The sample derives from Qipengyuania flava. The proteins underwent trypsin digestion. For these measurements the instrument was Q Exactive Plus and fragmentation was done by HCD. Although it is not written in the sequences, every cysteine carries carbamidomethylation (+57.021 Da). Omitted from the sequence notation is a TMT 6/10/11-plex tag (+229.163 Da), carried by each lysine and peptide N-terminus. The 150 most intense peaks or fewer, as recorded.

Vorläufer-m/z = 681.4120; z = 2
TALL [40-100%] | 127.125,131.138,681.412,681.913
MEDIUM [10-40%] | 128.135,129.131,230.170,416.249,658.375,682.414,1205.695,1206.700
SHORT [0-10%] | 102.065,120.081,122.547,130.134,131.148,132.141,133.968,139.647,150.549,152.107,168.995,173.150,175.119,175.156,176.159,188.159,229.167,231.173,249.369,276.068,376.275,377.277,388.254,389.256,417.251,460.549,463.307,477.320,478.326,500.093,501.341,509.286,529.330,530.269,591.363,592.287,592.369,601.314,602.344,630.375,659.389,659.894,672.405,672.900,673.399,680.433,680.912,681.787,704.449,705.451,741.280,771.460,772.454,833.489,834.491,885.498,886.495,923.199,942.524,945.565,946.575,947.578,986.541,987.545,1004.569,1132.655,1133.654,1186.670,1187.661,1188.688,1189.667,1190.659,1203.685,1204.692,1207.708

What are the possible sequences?
- WLELNTK [firm, 99%]

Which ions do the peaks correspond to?
m/z 681.412: prec^2+
m/z 681.913: prec^2+ M+1
m/z 127.125: reporter ion
m/z 131.138: reporter ion
m/z 129.131: reporter ion
m/z 128.135: reporter ion
m/z 230.170: whole tag
m/z 416.249: b1
m/z 682.414: prec^2+ M+2
m/z 658.375: b3
m/z 946.575: y6
m/z 833.489: y5
m/z 704.449: y4
m/z 376.275: y1
m/z 591.363: y3
m/z 477.320: y2
m/z 529.330: b2
m/z 388.254: a1
m/z 672.900: prec-NH3^2+
m/z 885.498: b5
m/z 771.460: b4
m/z 947.578: y6 M+1
m/z 130.134: reporter ion
m/z 672.405: prec-H2O^2+
m/z 834.491: y5 M+1
m/z 417.251: b1 M+1
m/z 705.451: y4 M+1
m/z 231.173: whole tag M+1
m/z 501.341: a2
m/z 630.375: a3
m/z 592.369: y3 M+1
m/z 886.495: b5 M+1
m/z 673.399: prec-NH3^2+ M+1
m/z 132.141: reporter ion M+1
m/z 478.326: y2 M+1
m/z 986.541: b6
m/z 389.256: a1 M+1
m/z 131.148: reporter ion
m/z 987.545: b6 M+1
m/z 377.277: y1 M+1

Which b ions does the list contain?
b1, b2, b3, b4, b5 and b6.

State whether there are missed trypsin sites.
The peptide contains none.

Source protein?
Ferredoxin (D0Y83_02865, A0A222ERF9), residues 66 to 72.

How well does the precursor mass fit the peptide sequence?
A theoretical m/z of 681.4133 puts the error at -1.9 ppm.